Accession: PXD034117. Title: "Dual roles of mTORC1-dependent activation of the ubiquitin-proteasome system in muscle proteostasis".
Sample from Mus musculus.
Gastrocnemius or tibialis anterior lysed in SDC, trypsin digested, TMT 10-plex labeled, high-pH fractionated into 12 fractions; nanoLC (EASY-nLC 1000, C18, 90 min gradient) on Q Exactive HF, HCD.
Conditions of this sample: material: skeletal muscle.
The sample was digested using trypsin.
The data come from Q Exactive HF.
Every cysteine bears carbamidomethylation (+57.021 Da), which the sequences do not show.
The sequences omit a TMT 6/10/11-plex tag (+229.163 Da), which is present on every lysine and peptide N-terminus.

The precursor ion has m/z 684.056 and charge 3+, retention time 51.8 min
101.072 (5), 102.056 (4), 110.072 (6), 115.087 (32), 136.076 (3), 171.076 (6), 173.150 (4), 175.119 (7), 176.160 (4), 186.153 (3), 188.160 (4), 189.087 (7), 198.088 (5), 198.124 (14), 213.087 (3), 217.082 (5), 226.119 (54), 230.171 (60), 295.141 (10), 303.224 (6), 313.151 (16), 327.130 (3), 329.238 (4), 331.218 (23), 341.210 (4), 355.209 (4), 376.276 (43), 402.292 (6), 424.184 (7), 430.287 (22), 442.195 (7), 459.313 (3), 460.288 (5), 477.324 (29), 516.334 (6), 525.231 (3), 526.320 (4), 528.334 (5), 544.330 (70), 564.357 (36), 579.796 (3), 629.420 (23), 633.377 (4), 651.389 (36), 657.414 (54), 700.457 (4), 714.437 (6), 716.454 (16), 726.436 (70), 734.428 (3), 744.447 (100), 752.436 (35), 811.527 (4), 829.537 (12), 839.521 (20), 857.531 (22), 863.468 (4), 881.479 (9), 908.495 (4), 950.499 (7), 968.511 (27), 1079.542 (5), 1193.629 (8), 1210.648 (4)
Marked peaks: 376.276 y1 | 477.324 y2 | 564.357 y3 | 651.389 y4 | 752.436 y5 | 881.479 y6 | 968.511 y7 | 1193.629 y9 | 331.218 b1 | 430.287 b2 | 544.330 b3 | 657.414 b4 | 744.447 b5 | 857.531 b6 | 459.313 y2-H2O | 633.377 y4-H2O | 734.428 y5-H2O | 863.468 y6-H2O | 950.499 y7-H2O | 1079.542 y8-NH3 | 526.320 b3-H2O | 726.436 b5-H2O | 839.521 b6-H2O | 303.224 a1 | 402.292 a2 | 516.334 a3 | 629.420 a4 | 716.454 a5 | 829.537 a6 | 171.076 int(TS-H2O) | 189.087 int(TS) | 198.124 int(PQ-CO) | 217.082 int(SE) | 226.119 int(PQ) | 295.141 int(PQS-H2O) | 313.151 int(PQS) | 442.195 int(PQSE) | 101.072 imm. Q | 102.056 imm. E | 230.171 whole tag
Putative peptide: TVNLSIPQSETSSTK
Probability: 99%
Could also be: none close
Calculated mass: 2049.1359 Da; Intensity explained: 87%; Bonds covered: 13 of 14; Neutral mass: 2049.146 Da